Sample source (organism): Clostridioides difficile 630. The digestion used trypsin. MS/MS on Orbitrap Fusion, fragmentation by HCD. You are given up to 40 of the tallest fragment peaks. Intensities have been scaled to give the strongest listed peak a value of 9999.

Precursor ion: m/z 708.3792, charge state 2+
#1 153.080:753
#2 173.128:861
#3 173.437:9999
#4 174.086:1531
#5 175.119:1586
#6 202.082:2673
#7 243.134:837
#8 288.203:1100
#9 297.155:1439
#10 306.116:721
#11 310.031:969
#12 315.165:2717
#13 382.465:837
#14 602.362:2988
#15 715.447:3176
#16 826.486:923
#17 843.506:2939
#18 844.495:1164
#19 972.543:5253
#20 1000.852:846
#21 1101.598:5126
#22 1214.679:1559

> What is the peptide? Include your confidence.
NSLEEQINSLLR
Confidence: 99%

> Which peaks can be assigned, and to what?
174.09 [a2]; 175.12 [y1]; 202.08 [b2]; 243.13 [internal LE]; 288.20 [y2]; 297.16 [b3-H2O]; 315.17 [b3]; 602.36 [y5]; 715.45 [y6]; 826.49 [y7-NH3]; 843.51 [y7]; 972.54 [y8]; 1101.60 [y9]; 1214.68 [y10]